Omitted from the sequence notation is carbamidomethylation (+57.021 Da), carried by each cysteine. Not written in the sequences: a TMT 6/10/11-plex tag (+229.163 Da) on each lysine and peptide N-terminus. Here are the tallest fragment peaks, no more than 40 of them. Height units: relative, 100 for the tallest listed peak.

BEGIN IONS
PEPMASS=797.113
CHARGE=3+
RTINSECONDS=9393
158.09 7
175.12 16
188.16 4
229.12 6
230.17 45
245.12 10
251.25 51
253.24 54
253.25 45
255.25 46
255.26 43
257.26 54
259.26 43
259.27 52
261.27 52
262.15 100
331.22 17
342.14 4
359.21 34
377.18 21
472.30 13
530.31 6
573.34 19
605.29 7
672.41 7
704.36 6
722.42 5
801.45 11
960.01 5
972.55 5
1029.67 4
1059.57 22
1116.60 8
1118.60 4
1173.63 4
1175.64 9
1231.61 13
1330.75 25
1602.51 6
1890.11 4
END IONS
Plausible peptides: {"EITVEKGDILEVLDDSR": "99%"}
Elemental formula: C98[13C]8H179N23[15N]2O36 | Matched intensity: 43% | Bonds covered: 13 of 16 | Source protein: Epidermal growth factor receptor kinase substrate 8 (MGAL_10B049922, A0A8B6GM96) | Protein's organism: Mytilus galloprovincialis | Order not shown by the fragments: G7-D8, L10-E11, L13-D14
Fragment ions: 175.12 y1, 262.15 y2, 377.18 y3, 605.29 y5, 704.36 y6, 1059.57 y9, 1231.61 y11, 359.21 b1, 472.30 b2, 573.34 b3, 672.41 b4, 801.45 b5, 1330.75 b8, 722.42 b9 2+, 158.09 y1-NH3, 245.12 y2-NH3, 331.22 a1, 530.31 internal KGD, 230.17 whole tag

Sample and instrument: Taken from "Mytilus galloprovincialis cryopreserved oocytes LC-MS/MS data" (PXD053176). Taxonomy: Mytilus galloprovincialis. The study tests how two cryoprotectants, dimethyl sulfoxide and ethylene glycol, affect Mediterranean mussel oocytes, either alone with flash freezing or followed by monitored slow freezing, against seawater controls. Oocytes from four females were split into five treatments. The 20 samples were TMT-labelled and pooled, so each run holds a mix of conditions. Cleaved with trypsin. MS instrument: LTQ Orbitrap Elite.